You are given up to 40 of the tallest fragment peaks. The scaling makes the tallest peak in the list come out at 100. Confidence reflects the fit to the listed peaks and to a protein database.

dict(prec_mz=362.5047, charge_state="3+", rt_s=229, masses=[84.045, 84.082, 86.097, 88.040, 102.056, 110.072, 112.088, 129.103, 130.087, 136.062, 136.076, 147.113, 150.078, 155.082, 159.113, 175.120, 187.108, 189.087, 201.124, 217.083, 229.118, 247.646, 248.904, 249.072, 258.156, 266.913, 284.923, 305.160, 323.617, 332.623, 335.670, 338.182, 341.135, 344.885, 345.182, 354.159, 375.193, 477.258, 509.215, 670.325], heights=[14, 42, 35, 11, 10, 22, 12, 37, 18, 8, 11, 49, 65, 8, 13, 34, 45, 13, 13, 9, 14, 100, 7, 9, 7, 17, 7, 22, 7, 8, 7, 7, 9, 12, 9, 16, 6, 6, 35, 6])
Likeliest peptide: QASESSSRPH (45%)
Annotated peaks: 84.05 -> immonium E-H2O, 102.06 -> immonium E, 110.07 -> immonium H, 112.09 -> immonium R-NH3, 335.67 -> y6^2+, 670.33 -> y6

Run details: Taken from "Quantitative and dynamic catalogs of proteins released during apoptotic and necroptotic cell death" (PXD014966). Sample source (organism): Homo sapiens. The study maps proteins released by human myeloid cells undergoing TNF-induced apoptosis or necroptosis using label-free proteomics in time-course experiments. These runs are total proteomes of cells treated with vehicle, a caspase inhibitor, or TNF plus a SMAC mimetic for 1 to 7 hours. Sample details: time: 1 h; method: label-free. The sample was digested using trypsin. Peptides were fragmented with HCD.